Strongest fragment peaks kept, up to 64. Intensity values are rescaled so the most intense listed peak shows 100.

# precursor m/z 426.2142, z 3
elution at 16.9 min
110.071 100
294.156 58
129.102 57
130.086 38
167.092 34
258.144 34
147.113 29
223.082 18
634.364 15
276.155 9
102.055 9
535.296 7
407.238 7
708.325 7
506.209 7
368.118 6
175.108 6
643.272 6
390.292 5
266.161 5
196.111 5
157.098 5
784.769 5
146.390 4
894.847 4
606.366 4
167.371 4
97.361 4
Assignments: 147.113 is y1, 276.155 is y2, 506.209 is y4, 643.272 is y5, 157.098 is b1, 294.156 is b2, 407.238 is b3, 634.364 is b5, 130.086 is y1-17, 258.144 is y2-18, 129.102 is a1, 266.161 is a2, 368.118 is HDD internal, 102.055 is imm E, 110.071 is imm H
Ranking: {"[Carbamidomethyl]-VHLNLHDDEK": "likely, 80%", "VH[Carbamidomethyl]LNLHDDEK": "unlikely, 10%"}
Protein match: Chaperonin GroEL (groEL, P42383)

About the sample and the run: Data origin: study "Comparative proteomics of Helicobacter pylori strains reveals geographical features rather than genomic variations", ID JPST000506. Experimental condition: organism: Helicobacter pylori. Digested with trypsin.